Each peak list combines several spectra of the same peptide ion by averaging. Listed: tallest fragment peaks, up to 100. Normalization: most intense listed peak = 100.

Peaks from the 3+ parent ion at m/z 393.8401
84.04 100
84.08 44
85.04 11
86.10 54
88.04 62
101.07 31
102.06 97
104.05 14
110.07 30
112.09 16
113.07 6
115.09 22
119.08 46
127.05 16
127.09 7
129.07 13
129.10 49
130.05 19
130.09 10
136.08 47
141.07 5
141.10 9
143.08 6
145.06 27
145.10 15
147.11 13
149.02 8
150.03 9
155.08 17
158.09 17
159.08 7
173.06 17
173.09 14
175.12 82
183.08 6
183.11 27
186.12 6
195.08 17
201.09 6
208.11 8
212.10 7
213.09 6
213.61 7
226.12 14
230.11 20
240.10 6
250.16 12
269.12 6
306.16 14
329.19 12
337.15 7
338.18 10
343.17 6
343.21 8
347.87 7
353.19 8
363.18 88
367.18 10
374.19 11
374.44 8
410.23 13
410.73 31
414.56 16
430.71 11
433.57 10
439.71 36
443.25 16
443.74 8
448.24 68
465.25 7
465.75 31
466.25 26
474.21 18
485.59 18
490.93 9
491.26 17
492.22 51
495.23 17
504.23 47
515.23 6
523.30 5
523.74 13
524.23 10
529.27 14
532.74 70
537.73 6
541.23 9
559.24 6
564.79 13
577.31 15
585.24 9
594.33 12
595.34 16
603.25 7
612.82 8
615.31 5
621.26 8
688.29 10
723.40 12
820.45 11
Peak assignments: {"y1 +R": 175.12, "y2 +M": 306.16, "y3 +G": 363.18, "y4 +E": 492.22, "y5 +E": 621.26, "y7^2 +RT": 439.71, "y8^2 +E": 504.23, "y9^2 +G": 532.74, "b2 +DG": 173.06, "b5 +ERT": 559.24, "b6 +E": 688.29, "y1-17": 158.09, "y4-18": 474.21, "y5-18": 603.25, "y7-18^2": 430.71, "y8-18^2": 495.23, "y9-18^2": 523.74, "y9-17^2": 524.23, "b5-18": 541.23, "a1": 88.04, "a2": 145.06, "int GER": 343.17, "immonium E-18": 84.04, "immonium E": 102.06, "immonium M": 104.05, "immonium R-17": 112.09}
Top hit: DGERTEEGMR, near certain, 99%
PTMs: none
Formula: C44H74N16O20S
Monoisotopic mass: 1178.4986 Da
Share of listed intensity explained: 43%
Protein match: Malate synthase A (aceB, P08997)

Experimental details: The biological material was derived from Escherichia coli. Tandem mass spectra were obtained by HCD.